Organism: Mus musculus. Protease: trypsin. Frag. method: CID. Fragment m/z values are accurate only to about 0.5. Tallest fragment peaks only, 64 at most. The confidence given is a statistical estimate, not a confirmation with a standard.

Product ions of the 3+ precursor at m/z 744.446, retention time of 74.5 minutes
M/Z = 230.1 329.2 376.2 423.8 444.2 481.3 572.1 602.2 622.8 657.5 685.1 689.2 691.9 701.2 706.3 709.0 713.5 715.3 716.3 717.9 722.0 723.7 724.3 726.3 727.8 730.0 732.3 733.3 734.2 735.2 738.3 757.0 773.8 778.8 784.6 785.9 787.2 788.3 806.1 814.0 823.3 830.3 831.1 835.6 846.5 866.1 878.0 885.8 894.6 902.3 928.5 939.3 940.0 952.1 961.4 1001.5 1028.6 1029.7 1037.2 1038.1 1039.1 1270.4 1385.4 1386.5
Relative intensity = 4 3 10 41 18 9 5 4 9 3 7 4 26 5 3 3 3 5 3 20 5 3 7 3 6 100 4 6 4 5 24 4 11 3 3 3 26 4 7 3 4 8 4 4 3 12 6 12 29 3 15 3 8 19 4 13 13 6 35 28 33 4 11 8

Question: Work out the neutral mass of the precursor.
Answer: Result 2230.316 Da; calc: (m/z − 1.00728) × 3.

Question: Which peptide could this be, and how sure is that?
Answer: (+229.16)-VDQLSQQLEDLK(+229.16)K(+229.16), high

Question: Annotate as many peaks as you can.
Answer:
- b1, 329.2
- y1, 376.2
- y3++, 423.8
- b2, 444.2
- y4++ or y8-H2O+++, 481.3
- b3, 572.1
- y6++, 602.2
- y8++, 730.0
- y2, 733.3
- precursor-H2O+++, 738.3
- y9++, 773.8
- y10++, 830.3
- y3, 846.5
- y11-H2O++ or y11-NH3++, 885.8
- y11++, 894.6
- b12++, 928.5
- y12++, 952.1
- y4, 961.4
- b7, 1028.6
- b7 isotope, 1029.7
- b9, 1270.4
- b10, 1385.4
- b10 isotope, 1386.5

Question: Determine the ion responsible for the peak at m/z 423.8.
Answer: The signal at m/z 423.8 corresponds to y3++, namely the last 3 residues (LKK), charge 2+.

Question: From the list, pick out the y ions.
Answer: y1, y2, y3, y4, y6, y8, y9, y10, y11 and y12.

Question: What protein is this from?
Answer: Apoptosis-stimulating of p53 protein 1 (Ppp1r13b, Q62415), residues 235 to 247.

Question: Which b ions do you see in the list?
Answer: b1, b2, b3, b7, b9, b10 and b12.